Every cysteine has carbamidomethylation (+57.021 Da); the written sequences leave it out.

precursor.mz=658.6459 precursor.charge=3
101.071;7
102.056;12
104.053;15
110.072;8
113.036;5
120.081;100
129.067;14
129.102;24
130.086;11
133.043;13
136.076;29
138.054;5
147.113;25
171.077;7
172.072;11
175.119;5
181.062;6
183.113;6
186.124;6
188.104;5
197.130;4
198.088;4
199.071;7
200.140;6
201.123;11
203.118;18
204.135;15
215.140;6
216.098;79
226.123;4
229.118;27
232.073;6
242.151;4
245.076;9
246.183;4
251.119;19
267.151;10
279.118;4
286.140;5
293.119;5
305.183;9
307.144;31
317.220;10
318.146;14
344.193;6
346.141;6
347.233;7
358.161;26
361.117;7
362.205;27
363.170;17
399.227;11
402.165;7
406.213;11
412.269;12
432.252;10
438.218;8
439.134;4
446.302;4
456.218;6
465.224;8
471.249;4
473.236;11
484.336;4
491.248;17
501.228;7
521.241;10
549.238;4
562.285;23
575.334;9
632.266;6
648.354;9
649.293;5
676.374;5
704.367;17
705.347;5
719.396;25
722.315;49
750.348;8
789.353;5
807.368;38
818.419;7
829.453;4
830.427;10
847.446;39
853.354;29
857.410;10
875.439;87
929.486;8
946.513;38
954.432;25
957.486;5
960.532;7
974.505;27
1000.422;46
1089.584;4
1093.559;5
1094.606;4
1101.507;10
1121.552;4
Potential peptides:
1. GRVVYENGVFMCAEGTGK - firm
Modified residues: only the fixed ones | Calculated monoisotopic mass: 1972.9135 Da | Mass error: +1.2 ppm | Backbone bonds with an ion: 14 of 17 | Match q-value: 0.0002 | From protein: Dihydropyrimidinase-related protein 5 (Dpysl5, Q9JHU0) | Species: Rattus norvegicus | Order not fixed by the main ion series: G1-V4
Identified fragments: 120.081 = imm. F | 875.439 = b(8)+ | 216.098 = int(GTG) | 722.315 = y(7)+ | 1000.422 = y(9)+ | 847.446 = a(8)+ | 946.513 = a(9)+ | 136.076 = imm. Y | 853.354 = y(8)+ | 974.505 = b(9)+ | 362.205 = y(4)+ | 147.113 = y(1)+ | 129.102 = y(1)-H2O+ | 562.285 = y(6)+ | 491.248 = y(5)+ | 704.367 = b(6)+ | 204.135 = y(2)+ | 104.053 = imm. M | 133.043 = imm. C(cam) | 102.056 = imm. E | 412.269 = b(4)+ | 172.072 = int(NG) | 473.236 = y(5)-H2O+ | 130.086 = y(1)-NH3+ | 305.183 = y(3)+ | 575.334 = b(5)+ | 438.218 = b(8)++ | 818.419 = b(7)+ | 361.117 = int(CAE) | 186.124 = y(2)-H2O+ | 344.193 = y(4)-H2O+ | 957.486 = b(9)-NH3+ | 676.374 = a(6)+ | 279.118 = int(FM) | 198.088 = int(GTG-H2O)

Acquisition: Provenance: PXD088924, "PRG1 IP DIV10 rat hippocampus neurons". Sample origin: Rattus norvegicus. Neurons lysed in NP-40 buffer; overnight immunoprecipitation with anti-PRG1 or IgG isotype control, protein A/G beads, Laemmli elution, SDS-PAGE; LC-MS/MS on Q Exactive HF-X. Recorded for this sample: material: primary hippocampal neurons, immunoprecipitate; time: 10 days in vitro. Protease: trypsin. Spectra were acquired on Q Exactive HF-X. Where isotope peaks gave a fragment's charge, it was converted to its singly charged m/z.